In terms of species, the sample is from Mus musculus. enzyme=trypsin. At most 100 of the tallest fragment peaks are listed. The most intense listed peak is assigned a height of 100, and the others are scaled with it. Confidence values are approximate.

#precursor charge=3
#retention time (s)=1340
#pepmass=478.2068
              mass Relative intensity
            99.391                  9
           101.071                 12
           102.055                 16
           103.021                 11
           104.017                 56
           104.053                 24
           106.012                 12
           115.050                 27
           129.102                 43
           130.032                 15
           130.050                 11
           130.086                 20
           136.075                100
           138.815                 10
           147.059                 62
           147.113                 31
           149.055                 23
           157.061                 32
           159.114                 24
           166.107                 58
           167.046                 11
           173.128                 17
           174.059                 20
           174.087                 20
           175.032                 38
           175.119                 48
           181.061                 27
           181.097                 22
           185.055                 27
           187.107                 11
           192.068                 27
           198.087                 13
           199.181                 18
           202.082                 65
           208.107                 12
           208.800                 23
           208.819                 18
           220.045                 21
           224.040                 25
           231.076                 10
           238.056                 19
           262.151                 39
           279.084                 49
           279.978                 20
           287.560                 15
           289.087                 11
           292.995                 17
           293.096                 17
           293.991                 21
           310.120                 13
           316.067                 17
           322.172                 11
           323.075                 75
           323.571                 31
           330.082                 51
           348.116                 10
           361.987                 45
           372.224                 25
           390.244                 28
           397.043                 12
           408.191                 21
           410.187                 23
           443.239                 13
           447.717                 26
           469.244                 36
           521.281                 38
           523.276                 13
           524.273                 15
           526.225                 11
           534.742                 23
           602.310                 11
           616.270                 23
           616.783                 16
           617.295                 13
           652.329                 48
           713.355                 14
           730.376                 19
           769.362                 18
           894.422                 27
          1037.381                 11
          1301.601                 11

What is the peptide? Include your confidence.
{"SNYC[Propionamide]NQMMKSR": "99%"}

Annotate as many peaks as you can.
101.071 = immonium Q | 104.053 = immonium M | 136.075 = immonium Y | 174.087 = a2 | 175.119 = y1 | 185.055 = b2-NH3 | 202.082 = b2 | 262.151 = y2 | 348.116 = b3-NH3 | 390.244 = y3 | 447.717 = y7 2+ | 521.281 = y4 | 526.225 = y8-NH3 2+ | 534.742 = y8 2+ | 616.270 = y9 2+ | 652.329 = y5 | 894.422 = y7